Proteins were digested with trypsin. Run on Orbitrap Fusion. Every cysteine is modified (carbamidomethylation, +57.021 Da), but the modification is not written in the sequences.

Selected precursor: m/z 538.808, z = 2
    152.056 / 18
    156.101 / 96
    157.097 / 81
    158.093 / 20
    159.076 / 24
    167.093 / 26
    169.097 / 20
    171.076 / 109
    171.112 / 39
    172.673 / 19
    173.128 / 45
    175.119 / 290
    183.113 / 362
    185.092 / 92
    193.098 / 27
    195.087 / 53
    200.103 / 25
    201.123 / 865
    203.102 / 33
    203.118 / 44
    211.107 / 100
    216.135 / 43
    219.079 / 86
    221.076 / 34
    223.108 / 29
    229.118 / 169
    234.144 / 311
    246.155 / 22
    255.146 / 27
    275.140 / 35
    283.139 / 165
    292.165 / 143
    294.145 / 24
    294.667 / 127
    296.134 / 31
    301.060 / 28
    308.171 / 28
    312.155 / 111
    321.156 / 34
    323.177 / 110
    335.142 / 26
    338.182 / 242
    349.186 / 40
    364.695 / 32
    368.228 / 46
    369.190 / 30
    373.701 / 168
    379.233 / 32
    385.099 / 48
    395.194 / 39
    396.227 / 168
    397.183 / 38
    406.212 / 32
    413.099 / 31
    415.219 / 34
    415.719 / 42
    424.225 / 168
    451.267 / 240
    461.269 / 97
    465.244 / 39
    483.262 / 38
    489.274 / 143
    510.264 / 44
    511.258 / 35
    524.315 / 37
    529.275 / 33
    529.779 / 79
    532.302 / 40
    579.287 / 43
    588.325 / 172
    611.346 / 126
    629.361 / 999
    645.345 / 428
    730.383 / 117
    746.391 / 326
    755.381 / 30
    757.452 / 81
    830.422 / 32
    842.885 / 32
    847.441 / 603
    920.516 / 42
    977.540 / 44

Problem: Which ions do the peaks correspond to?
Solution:
234.144,y2 +SK
461.269,y5 +GGI
532.302,y6 +A
629.361,y7 +P
757.452,y8 +K
379.233,y8++
920.516,y9 +Y
977.540,y10 +G
489.274,y10++
157.097,b2 +VG
730.383,b8
216.135,y2-H2O
611.346,y7-H2O
292.165,a3
283.139,int PAGG
349.186,int GYK

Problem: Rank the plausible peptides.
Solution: VGYKPAGGISK (0.99)
Further peaks fit a co-eluting peptide: EVTTGHIYR, charge 2, m/z 538.28; its peaks: y1 175.119, b2 229.118, y2 338.182, y3 451.267, y4 588.325, y5 645.345, y6 746.391, y7 847.441